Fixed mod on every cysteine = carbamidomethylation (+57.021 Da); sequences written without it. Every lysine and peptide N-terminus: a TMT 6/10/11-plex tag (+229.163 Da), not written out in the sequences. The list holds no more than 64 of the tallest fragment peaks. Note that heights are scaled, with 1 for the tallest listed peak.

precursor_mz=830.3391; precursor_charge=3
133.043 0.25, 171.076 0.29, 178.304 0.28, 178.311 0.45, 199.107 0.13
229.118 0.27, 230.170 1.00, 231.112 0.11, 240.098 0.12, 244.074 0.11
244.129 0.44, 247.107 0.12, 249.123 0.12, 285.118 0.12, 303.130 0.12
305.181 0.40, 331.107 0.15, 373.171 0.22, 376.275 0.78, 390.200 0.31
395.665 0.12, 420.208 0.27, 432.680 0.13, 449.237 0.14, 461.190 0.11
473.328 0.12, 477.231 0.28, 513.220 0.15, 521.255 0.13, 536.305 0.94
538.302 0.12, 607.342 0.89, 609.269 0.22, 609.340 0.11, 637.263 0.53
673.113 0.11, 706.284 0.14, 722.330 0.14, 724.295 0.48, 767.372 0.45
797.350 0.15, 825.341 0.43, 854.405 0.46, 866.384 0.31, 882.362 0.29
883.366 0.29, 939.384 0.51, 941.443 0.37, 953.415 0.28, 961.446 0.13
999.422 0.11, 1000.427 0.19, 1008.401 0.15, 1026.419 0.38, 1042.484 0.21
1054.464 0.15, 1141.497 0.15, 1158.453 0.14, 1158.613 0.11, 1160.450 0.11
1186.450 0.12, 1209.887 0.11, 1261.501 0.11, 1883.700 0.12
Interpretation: CSCSTGGSCTCTSSCACK
Reliability: 0.99
Mods: only the fixed ones
Formula: C86[13C]8H159N27[15N]2O37S6
Precursor mass error: -1.2 ppm
Cleavages seen: 16 of 17
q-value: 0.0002
Source protein: Metallothionein-1 (Mt1, P02802)
Residues: 5-22
Species: Mus musculus
Measured neutral mass: 2487.995 Da
Termini: one end was not made by the enzyme
Order not shown by the fragments: T10-C11
Fragment matches: 133.04 (imm. C(cam)) | 230.17 (tag ion) | 303.13 (int. STGG) | 376.28 (y1) | 390.20 (b1) | 449.24 (a2) | 477.23 (b2) | 536.31 (y2) | 607.34 (y3) | 609.27 (a3) | 637.26 (b3) | 706.28 (b4-H2O) | 724.30 (b4) | 767.37 (y4) | 797.35 (a5) | 825.34 (b5) | 854.41 (y5) | 882.36 (b6) | 883.37 (y14 2+) | 939.38 (b7) | 941.44 (y6) | 1008.40 (b8-H2O) | 1026.42 (b8) | 1042.48 (y7) | 1158.45 (a9) | 1186.45 (b9)

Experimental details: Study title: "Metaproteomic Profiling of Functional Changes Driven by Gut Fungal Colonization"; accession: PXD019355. The sample derives from Mus musculus. Sample conditions: material: jejunal tissue. Digestion was done with trypsin. Fragment spectra were generated by HCD and measured on Orbitrap Fusion Lumos.